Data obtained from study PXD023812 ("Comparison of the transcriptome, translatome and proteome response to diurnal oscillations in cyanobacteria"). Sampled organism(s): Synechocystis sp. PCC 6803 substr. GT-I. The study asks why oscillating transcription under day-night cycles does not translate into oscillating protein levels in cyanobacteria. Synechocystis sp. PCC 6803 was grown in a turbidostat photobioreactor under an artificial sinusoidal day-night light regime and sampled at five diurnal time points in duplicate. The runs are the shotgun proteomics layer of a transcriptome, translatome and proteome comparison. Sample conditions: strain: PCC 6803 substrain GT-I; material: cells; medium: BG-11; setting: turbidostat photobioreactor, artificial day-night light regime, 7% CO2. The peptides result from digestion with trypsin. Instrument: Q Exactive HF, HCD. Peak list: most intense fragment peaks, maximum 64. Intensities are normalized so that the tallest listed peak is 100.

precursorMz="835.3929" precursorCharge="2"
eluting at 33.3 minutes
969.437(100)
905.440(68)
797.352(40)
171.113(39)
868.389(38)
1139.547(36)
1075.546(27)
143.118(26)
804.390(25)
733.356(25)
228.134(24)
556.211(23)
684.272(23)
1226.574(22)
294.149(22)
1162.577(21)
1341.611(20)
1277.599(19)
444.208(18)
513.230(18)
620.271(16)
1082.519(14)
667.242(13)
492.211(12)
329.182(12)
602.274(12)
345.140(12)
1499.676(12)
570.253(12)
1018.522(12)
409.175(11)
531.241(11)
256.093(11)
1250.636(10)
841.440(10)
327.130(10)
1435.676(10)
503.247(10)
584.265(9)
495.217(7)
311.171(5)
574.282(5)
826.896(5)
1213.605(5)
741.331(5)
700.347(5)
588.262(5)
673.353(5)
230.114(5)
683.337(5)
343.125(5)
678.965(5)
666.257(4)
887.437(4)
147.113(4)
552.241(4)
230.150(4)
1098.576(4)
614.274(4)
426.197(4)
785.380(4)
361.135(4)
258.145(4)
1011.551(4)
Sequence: VAGTDSGITALQM[+15.9949]DM[+15.9949]K
Estimated probability: 99%
PTMs: oxidation on M13 and oxidation on M15
Formula: C67H116N18O27S2
Matched intensity: 87%
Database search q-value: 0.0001
Protein match: Polyribonucleotide nucleotidyltransferase (pnp, P72659)
Location: 506-521
Precursor neutral mass: 1668.771 Da
Order taken from the database: V1-A2
Peak labels:
| m/z | ion |
|---|---|
| 147.113 | y1+ +K |
| 294.149 | y2+ +M[+15.9949] |
| 409.175 | y3+ +D |
| 556.211 | y4+ +M[+15.9949] |
| 684.272 | y5+ +Q |
| 797.352 | y6+ +L |
| 868.389 | y7+ +A |
| 969.437 | y8+ +T |
| 1082.519 | y9+ +I |
| 1139.547 | y10+ +G |
| 1226.574 | y11+ +S |
| 1341.611 | y12+ +D |
| 1499.676 | y14+ +GT |
| 171.113 | b2+ +VA |
| 228.134 | b3+ +G |
| 329.182 | b4+ +T |
| 444.208 | b5+ +D |
| 531.241 | b6+ +S |
| 588.262 | b7+ +G |
| 230.150 | y2-CH4SO+ |
| 492.211 | y4-CH4SO+ |
| 620.271 | y5-CH4SO+ |
| 666.257 | y5-H2O+ |
| 667.242 | y5-NH3+ |
| 733.356 | y6-CH4SO+ |
| 804.390 | y7-CH4SO+ |
| 905.440 | y8-CH4SO+ |
| 1018.522 | y9-CH4SO+ |
| 1075.546 | y10-CH4SO+ |
| 1162.577 | y11-CH4SO+ |
| 1277.599 | y12-CH4SO+ |
| 1435.676 | y14-CH4SO+ |
| 741.331 | y14-H2O++ |
| 311.171 | b4-H2O+ |
| 426.197 | b5-H2O+ |
| 513.230 | b6-H2O+ |
| 570.253 | b7-H2O+ |
| 683.337 | b8-H2O+ |
| 143.118 | a2+ |
| 503.247 | a6+ |
| 230.114 | AGT internal |
| 258.145 | SGI internal |
| 345.140 | AGTD internal |
| 361.135 | GTDS internal |